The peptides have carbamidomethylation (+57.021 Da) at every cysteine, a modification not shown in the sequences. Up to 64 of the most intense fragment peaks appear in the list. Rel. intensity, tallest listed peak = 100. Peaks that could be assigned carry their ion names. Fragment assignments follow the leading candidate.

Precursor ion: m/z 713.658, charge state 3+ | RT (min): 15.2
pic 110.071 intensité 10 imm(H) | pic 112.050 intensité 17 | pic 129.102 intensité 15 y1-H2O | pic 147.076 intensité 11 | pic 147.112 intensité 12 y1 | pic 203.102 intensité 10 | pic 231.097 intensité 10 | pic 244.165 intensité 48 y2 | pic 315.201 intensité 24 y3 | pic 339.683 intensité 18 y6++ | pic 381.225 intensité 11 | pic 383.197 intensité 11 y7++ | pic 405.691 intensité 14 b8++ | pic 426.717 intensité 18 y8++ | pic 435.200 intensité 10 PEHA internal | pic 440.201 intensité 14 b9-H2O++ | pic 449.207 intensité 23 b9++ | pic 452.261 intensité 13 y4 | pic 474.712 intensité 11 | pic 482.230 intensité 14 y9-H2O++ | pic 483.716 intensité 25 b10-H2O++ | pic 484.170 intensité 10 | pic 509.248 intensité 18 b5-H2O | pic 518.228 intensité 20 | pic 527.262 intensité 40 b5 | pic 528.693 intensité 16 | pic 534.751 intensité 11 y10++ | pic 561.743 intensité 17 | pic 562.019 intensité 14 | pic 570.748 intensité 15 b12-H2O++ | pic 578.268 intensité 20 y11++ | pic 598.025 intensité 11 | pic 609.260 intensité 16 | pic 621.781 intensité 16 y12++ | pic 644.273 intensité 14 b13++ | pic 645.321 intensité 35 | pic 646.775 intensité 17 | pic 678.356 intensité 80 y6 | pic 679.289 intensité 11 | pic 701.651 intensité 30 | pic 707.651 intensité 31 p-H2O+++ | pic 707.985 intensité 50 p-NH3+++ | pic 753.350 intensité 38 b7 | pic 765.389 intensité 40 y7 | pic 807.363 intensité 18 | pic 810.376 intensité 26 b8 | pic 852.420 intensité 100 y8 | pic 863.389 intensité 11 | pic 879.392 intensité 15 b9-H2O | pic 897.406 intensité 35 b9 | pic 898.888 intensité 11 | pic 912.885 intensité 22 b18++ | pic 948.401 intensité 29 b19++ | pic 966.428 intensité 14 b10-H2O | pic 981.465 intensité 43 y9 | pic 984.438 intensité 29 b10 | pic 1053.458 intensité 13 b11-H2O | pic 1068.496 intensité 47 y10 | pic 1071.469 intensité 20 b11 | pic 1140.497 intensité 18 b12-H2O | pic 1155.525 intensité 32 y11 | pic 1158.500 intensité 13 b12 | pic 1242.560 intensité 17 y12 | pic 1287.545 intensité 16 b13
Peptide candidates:
  ERGPSPEGSSSSESSPEHAPK, 0.98
Modifications: none; Chemical formula: C86H135N27O37; Intensity explained: 79%; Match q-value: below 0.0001; Protein: Serine/arginine repetitive matrix protein 2 (Srrm2, Q8BTI8); Taxon: Mus musculus; Neutral mass: 2137.952 Da; Order not fixed by the main ion series: E1-S5, P6-E7, P16-E17

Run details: Organism of origin: Mus musculus. Conditions of this sample: strain: Min6; material: pancreatic beta cell line cells; treatment: anti-Flag pull-down; extract: Flag immunoprecipitation eluate. The enzyme used for digestion was trypsin. Recorded with HCD fragmentation (instrument: Orbitrap Fusion Lumos).